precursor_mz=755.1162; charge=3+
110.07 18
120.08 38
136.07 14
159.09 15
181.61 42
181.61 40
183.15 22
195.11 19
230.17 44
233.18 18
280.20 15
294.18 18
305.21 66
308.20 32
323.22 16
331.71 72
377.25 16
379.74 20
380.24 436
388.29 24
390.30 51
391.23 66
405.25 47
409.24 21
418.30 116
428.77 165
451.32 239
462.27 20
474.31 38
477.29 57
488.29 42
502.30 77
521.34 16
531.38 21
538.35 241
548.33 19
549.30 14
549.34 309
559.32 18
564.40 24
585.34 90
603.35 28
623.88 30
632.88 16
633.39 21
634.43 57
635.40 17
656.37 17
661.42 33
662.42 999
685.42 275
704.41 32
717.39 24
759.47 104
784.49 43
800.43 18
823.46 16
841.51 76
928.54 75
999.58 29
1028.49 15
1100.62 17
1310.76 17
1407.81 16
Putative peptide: (tmtpro)-LMLPPPPLTASGVFSK(tmtpro)
How sure: confident
Formula: C94[13C]14H177N19[15N]4O26S | Calculated monoisotopic mass: 2262.3307 Da | Mass error: -1.7 ppm | Cleavages seen: 14 of 15 | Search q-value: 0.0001 | Taxon: Homo sapiens | Precursor neutral mass: 2262.327 Da
Peak assignments: imm. F at 120.08 | internal-PP at 195.11 | intact tag at 305.21 | internal-LPP at 308.20 | a_1+ at 390.30 | internal-LPPP at 405.25 | internal-PPLT at 409.24 | b_1+ at 418.30 | y_1+ at 451.32 | internal-PPPPL at 502.30 | a_2+ at 521.34 | y_2+ at 538.35 | b_2+ at 549.34 | internal-PPPPLT at 603.35 | a_3+ at 634.43 | b_3+ at 662.42 | y_3+ at 685.42 | y_11++ at 704.41 | b_4+ at 759.47 | y_4+ at 784.49 | y_5+ at 841.51 | y_6+ at 928.54 | y_7+ at 999.58 | y_8+ at 1100.62 | y_10+ at 1310.76 | y_11+ at 1407.81

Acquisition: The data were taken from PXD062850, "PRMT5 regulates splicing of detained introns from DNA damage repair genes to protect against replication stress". Sample organism: Homo sapiens. Recorded for this sample: material: Merkel cell carcinoma cells. The proteins underwent trypsin digestion. Which instrument and fragmentation? Orbitrap Eclipse and HCD.